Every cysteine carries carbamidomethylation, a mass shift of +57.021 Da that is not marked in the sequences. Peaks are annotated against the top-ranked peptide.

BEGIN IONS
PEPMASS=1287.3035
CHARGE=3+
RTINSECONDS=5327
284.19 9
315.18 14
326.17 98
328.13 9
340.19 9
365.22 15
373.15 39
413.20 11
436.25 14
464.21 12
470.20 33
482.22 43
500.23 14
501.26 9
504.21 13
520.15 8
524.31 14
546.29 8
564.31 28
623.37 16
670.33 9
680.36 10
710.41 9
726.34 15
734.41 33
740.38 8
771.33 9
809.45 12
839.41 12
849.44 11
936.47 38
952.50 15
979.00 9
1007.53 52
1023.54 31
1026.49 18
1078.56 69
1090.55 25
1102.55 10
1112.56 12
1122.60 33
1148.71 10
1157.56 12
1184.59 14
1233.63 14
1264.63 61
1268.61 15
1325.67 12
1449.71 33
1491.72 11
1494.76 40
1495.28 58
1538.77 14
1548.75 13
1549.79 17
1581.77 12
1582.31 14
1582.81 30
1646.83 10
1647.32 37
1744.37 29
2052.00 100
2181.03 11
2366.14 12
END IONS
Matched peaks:
mz,ion
365.22,y3
436.25,y4
564.31,y5
734.41,y7
849.44,y8
936.47,y9
1007.53,y10
1078.56,y11
1264.63,y12
1449.71,y14
1548.75,y15
2052.00,y19
1026.49,y19++
1090.55,y20++
2366.14,y21
1268.61,y23++
1581.77,y29++
1744.37,y32++
373.15,b3
470.20,b4
1494.76,b14
284.19,int LAV
315.18,int WK
326.17,int PVE
340.19,int PEL
413.20,int PVES
500.23,int PVESS
504.21,int PQYD
524.31,int PELLA
623.37,int PELLAV
Candidate sequences:
  DAWPVESSPELLAVWKPQYDVNAWAASDAVQAAFK (0.99)
Formula: C179H259N43O53
Calculated monoisotopic mass: 3858.8893 Da
Explained intensity: 62%
Bond coverage: 18 of 34
Source protein: NmrA-like domain-containing protein (PTTT1_LOCUS7629, A0A8J9S3J2)
Location: 289-323
Neutral mass: 3858.889 Da

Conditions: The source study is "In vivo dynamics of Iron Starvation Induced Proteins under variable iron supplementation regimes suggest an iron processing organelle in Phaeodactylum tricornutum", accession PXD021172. Species: Phaeodactylum tricornutum. Conditions of this sample: material: cells. Proteins were digested with trypsin. Recorded on Q Exactive Plus.